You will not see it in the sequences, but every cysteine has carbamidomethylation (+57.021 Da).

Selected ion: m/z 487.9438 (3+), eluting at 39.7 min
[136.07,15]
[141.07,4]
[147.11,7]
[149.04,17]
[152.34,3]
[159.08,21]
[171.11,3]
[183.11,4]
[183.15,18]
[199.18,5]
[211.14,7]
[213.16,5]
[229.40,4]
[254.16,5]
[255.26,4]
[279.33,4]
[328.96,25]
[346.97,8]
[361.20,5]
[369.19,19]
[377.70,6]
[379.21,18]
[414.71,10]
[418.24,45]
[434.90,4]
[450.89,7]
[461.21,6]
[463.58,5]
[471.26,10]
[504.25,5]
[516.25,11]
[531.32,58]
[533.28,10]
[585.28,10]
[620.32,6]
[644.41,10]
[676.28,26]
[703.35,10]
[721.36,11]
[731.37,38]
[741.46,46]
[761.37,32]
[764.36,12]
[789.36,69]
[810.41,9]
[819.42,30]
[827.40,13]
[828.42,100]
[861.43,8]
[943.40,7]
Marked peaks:
418.24 y4
531.32 y5 +L
644.41 y6 +I
741.46 y7 +P
379.21 b3 +HQL
533.28 b5 +PG
620.32 b6 +S
721.36 b7 +T
361.20 b3-H2O
703.35 b7-H2O
Peptide matches: {"HQLPGSTPILGVSR": "99%"}
Theoretical neutral mass: 1460.8100 Da
Precursor error: -0.3 ppm
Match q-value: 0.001
Protein match: Uncharacterized protein (GSPATT00020027001, A0DTH9)
Residues whose order the peaks leave open: H1-L3, P4-G5, G11-R14

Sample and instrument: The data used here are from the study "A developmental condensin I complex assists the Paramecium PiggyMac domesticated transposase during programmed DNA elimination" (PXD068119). The sample is from Paramecium tetraurelia. Proteolytic enzyme: trypsin. The spectra were recorded on timsTOF Pro 2.